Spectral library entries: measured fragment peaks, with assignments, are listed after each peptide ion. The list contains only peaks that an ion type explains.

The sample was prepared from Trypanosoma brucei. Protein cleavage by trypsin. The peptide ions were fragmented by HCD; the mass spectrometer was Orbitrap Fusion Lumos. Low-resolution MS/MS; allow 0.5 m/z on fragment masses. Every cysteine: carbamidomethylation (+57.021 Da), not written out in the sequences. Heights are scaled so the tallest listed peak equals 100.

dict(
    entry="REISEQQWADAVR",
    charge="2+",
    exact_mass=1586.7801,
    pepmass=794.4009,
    mz_array=np.array([345.28, 1243.66, 175.16, 159.10, 1244.66, 158.14, 871.49, 615.37, 1413.75, 157.11, 973.56, 1314.69, 1431.73, 1302.76, 269.19, 1385.75, 274.20, 1189.66, 529.33, 743.42, 854.52, 371.20, 460.25, 442.30, 845.48]),
    intensity_array=np.array([100, 80, 73, 69, 38, 24, 23, 20, 19, 18, 18, 16, 16, 16, 15, 15, 14, 14, 14, 12, 12, 12, 12, 12, 12]),
    label=["y3", "b10", "y1", "imm(W)", "b10+i", "y1-NH3", "b7", "b5", "b12", "y1-H2O", "y8", "b11", "y12", "y11", "b2-NH3", "a12", "y2", "y10", "b8²⁺", "b6", "b7-NH3", "a3", "y4", "y4-H2O", "y7"]
)
Conf.: almost certain, 99%

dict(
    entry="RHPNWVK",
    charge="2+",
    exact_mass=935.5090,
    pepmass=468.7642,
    mz_array=np.array([130.12, 505.28, 691.38, 159.13, 346.33, 147.12, 253.26, 129.15, 294.20, 692.38, 790.48, 246.20, 506.28, 110.14, 266.20, 643.40, 277.18, 791.46, 432.32, 488.26, 644.38]),
    intensity_array=np.array([100, 94, 86, 81, 74, 68, 59, 52, 45, 38, 31, 24, 24, 18, 16, 15, 15, 14, 9, 9, 9]),
    label=["y1-NH3", "b4", "b5", "imm(W)", "b5²⁺", "y1", "b4²⁺", "a1", "b2", "b5+i", "b6", "y2", "b4+i", "imm(H)", "a2", "y5", "b2-NH3", "b6+i", "y3", "b4-NH3", "y5+i"]
)
Conf.: highly likely, 95%

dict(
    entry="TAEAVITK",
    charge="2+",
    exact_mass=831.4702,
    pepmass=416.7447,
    mz_array=np.array([145.12, 248.14, 173.12, 129.15, 361.25, 147.12, 531.38, 343.22, 660.44, 155.11, 460.29, 362.26, 302.16, 373.22]),
    intensity_array=np.array([100, 43, 41, 27, 22, 20, 11, 9, 8, 7, 6, 5, 5, 3]),
    label=["a2", "y2", "b2", "y1-H2O", "y3", "y1", "y5", "y3-H2O", "y6", "b2-H2O", "y4", "y3+i", "b3", "b4"]
)
Conf.: almost certain, 99%

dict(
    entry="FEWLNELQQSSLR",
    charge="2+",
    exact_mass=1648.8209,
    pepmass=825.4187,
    mz_array=np.array([1074.61, 159.08, 1187.67, 718.45, 1075.63, 831.52, 277.13, 463.26, 960.56, 590.35, 249.17, 1373.79, 1374.76, 462.31, 175.15, 375.28, 719.48, 961.60, 1057.54, 832.51]),
    intensity_array=np.array([100, 89, 53, 45, 42, 40, 37, 33, 33, 28, 26, 24, 19, 17, 17, 15, 14, 13, 12, 12]),
    label=["y9", "imm(W)", "y10", "y6", "y9+i", "y7", "b2", "b3", "y8", "y5", "a2", "y11", "y11+i", "y4", "y1", "y3", "y6+i", "y8+i", "y9-NH3", "y7+i"]
)
Conf.: almost certain, 99%